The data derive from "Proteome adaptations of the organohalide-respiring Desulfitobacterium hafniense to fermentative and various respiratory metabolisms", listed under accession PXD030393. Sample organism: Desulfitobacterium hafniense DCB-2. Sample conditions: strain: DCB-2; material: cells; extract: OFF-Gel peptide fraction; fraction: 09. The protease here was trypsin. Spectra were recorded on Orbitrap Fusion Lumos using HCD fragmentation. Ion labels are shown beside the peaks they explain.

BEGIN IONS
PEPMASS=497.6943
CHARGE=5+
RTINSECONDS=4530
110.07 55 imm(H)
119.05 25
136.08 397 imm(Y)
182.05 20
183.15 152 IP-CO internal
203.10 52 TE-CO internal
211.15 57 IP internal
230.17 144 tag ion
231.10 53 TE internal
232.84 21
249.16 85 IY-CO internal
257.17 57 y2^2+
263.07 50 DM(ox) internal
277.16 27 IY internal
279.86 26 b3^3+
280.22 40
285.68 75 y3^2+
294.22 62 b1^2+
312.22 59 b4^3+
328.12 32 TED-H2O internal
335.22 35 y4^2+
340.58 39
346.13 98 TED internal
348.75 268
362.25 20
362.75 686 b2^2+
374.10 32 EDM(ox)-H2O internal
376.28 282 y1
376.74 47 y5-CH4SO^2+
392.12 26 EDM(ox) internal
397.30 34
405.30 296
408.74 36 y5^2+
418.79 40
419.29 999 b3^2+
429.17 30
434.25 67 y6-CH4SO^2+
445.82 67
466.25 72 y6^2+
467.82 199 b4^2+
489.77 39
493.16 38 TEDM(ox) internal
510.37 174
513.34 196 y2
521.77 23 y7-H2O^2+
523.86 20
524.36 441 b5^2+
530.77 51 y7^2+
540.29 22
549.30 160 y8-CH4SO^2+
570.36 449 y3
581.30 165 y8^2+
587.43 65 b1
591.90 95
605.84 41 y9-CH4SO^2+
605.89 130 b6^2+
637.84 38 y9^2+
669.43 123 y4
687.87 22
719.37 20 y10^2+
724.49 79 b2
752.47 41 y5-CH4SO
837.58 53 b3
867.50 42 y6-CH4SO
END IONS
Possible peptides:
- (tmt)-K(tmt)HIPIYITEDM(ox)VGHK(tmt) (99%)
Mods: a TMT 6/10/11-plex tag on the N-terminus, a TMT 6/10/11-plex tag on K1, oxidation on M11 and a TMT 6/10/11-plex tag on K15
Elemental formula: C105[13C]12H189N24[15N]3O29S
Precursor error: +6.9 ppm
Intensity explained: 83%
Backbone bonds with an ion: 14 of 14
Protein's organism: Desulfitobacterium hafniense
Precursor neutral mass: 2483.435 Da